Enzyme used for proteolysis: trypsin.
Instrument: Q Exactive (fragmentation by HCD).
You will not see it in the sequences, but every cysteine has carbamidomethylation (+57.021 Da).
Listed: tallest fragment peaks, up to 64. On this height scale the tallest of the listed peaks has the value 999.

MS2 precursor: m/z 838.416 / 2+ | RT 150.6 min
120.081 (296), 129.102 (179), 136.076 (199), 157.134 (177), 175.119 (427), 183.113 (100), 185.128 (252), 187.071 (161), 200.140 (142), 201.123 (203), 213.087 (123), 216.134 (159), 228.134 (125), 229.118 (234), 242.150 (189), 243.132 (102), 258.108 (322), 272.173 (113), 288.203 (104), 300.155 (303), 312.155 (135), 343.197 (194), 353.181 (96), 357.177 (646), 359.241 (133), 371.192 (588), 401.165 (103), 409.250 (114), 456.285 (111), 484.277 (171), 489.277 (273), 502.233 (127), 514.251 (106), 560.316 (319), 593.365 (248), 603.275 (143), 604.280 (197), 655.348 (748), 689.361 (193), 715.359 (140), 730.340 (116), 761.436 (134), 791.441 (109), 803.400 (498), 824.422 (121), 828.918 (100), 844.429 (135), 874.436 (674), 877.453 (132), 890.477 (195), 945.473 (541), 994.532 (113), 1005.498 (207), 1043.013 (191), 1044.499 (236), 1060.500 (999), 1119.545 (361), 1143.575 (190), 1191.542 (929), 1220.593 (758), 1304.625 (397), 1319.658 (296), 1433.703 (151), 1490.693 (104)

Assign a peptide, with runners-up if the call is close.
#1 VEQVTNDESIAMALR: confident

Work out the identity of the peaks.
  175.119 y1
  201.123 a2
  229.118 b2
  288.203 y2
  357.177 b3
  359.241 y3
  715.359 y13-H2O^2
  761.436 y7
  890.477 y8
  1005.498 y9
  1119.545 y10
  1220.593 y11
  1319.658 y12
Probable co-eluting peptide: LAGELMDAANEAGSAVR, charge 2, m/z 837.91; its peaks: b2 185.128, b3 242.150, b4 371.192, b5 484.277, y5 489.277, y6 560.316, y7 689.361, b7 730.340, y8 803.400, y9 874.436, y10 945.473, y11 1060.500, y12 1191.542, y13 1304.625, y15 1490.693